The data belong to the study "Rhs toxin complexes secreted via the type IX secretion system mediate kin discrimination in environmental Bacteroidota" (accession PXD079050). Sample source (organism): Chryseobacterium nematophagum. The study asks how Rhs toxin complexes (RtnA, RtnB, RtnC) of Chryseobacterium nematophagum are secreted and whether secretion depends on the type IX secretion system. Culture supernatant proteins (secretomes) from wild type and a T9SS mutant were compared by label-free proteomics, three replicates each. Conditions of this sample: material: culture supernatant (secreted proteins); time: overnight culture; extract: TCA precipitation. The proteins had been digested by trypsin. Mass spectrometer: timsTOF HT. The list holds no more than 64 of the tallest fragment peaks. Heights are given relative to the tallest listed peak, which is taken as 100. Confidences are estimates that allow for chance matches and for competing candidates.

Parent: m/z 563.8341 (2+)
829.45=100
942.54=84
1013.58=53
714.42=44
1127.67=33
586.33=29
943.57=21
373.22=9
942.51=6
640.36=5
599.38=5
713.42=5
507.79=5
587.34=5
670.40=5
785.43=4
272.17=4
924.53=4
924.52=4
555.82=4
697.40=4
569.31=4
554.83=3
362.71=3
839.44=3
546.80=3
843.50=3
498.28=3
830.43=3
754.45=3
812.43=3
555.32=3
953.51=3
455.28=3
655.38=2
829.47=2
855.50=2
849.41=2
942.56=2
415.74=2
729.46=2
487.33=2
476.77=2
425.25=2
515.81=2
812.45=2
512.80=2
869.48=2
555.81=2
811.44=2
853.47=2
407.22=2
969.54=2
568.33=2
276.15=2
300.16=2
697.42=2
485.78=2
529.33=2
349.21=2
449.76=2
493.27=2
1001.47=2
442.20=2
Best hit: IAIDKNVTPR
Assignment confidence: 99%
Precursor error: +2.7 ppm
Backbone bonds with an ion: 8 of 9
Observed mass: 1125.654 Da
Matched peaks:
829.45=100 y7
942.54=84 y8
1013.58=53 y9
714.42=44 y6
1127.67=33 ?
586.33=29 y5
943.57=21 ?
373.22=9 y3
942.51=6 ?
640.36=5 ?
599.38=5 ?
713.42=5 ?
507.79=5 ?
587.34=5 ?
670.40=5 ?
785.43=4 ?
272.17=4 y2
924.53=4 y8-H2O
924.52=4 ?
555.82=4 ?
697.40=4 y6-NH3
569.31=4 y5-NH3
554.83=3 p-H2O²⁺
362.71=3 ?
839.44=3 ?
546.80=3 ?
843.50=3 ?
498.28=3 y9-H2O²⁺
830.43=3 ?
754.45=3 b7
812.43=3 y7-NH3
555.32=3 p-NH3²⁺
953.51=3 ?
455.28=3 ?
655.38=2 b6
829.47=2 ?
855.50=2 b8
849.41=2 ?
942.56=2 ?
415.74=2 ?
729.46=2 ?
487.33=2 ?
476.77=2 ?
425.25=2 ?
515.81=2 ?
812.45=2 y7-H2O isotope
512.80=2 ?
869.48=2 ?
555.81=2 ?
811.44=2 y7-H2O
853.47=2 ?
407.22=2 ?
969.54=2 ?
568.33=2 y5-H2O
276.15=2 ?
300.16=2 int. AID
697.42=2 ?
485.78=2 ?
529.33=2 ?
349.21=2 ?
449.76=2 ?
493.27=2 ?
1001.47=2 ?
442.20=2 ?